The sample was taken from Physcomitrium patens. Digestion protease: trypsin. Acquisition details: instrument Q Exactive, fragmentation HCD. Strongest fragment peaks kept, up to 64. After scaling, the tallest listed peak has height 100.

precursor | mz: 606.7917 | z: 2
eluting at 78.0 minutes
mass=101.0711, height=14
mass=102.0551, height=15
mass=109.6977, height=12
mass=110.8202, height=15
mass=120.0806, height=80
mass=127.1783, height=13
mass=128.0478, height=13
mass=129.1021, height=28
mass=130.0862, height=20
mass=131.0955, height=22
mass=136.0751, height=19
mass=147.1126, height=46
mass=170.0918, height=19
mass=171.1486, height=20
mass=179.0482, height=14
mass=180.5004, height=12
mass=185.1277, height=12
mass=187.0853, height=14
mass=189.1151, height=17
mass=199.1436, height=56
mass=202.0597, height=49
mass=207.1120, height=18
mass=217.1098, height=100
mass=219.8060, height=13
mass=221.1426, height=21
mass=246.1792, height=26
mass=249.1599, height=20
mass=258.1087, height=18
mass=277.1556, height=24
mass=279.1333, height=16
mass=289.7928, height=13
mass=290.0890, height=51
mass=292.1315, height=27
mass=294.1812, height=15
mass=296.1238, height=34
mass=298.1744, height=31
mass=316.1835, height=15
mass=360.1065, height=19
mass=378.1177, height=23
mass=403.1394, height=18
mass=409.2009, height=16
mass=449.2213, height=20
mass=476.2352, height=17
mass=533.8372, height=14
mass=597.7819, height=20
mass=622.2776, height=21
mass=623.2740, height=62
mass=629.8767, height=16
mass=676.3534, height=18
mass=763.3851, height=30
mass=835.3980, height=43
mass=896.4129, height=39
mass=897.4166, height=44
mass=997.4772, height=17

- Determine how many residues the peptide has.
  It has 11 residues.

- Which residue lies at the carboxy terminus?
  Lysine (K).

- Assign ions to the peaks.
  147.11 -> y1+, 246.18 -> y2+, 476.24 -> y4+, 676.35 -> y6+, 763.39 -> y7+, 997.48 -> y9+, 129.10 -> y1-H2O+, 130.09 -> y1-NH3+, 101.07 -> a1+, 597.78 -> p-H2O++, 120.08 -> immonium F

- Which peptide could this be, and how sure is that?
  QSFSSTVDDVK 99%